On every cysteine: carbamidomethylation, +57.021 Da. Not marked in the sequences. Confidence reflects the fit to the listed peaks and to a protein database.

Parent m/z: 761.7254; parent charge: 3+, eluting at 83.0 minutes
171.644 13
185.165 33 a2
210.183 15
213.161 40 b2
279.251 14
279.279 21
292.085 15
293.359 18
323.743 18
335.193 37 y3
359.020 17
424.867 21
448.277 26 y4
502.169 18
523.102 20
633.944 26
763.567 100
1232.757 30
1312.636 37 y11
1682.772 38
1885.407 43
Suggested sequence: VIIPTVTSCFECSLDLLSTK [about even]
Observed mass: 2282.154 Da

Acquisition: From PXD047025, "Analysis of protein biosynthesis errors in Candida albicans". The sample was sourced from Candida albicans. Recorded for this sample: strain: T0; genotype: wild type; material: cells; medium: YPD; time: exponential phase (OD 1.0-1.5). Protein digestion was performed with trypsin. Instrument = Q Exactive.